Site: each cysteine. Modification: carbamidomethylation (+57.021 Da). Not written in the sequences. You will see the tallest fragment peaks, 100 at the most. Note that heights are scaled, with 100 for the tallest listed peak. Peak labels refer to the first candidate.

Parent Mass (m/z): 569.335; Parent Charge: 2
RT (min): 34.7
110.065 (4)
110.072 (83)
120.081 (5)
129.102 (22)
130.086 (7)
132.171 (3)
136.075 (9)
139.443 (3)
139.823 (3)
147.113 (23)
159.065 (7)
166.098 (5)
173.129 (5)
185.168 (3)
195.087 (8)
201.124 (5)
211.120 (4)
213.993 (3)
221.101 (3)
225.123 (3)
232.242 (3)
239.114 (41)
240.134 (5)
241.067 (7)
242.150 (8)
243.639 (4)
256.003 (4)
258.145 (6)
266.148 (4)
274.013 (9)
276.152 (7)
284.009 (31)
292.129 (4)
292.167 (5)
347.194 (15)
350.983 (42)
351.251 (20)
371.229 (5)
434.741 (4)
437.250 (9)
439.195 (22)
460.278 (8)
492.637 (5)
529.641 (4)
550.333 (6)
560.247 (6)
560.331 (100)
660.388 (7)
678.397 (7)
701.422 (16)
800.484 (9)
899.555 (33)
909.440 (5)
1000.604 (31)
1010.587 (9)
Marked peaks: imm H at 110.072, y1-H2O+ at 129.102, y1-NH3+ at 130.086, y1+ at 147.113, internal TV-CO at 173.129, internal TV at 201.124, a2+ at 211.120, b2-H2O+ at 221.101, b2+ at 239.114, internal LQ at 242.150, y2-H2O+ at 258.145, y2+ at 276.152, y3+ at 347.194, b4+ at 437.250, y4+ at 460.278, b5+ at 550.333, precursor-H2O++ at 560.331, b6-H2O+ at 660.388, b6+ at 678.397, y6+ at 701.422, y7+ at 800.484, y8+ at 899.555, y9+ at 1000.604
Putative IDs:
- HTVVLQLAEK: confident, 99%
Elemental formula: C51H88N14O15
Calculated monoisotopic mass: 1136.6554 Da
Intensity explained: 64%
Source protein: Vacuolar-sorting protein SNF8 (SNF8, Q96H20)
Position in protein: 180-189
Observed mass: 1136.655 Da
Stretches of unproven order: none

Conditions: The sample material stems from Homo sapiens. Frag. method: HCD.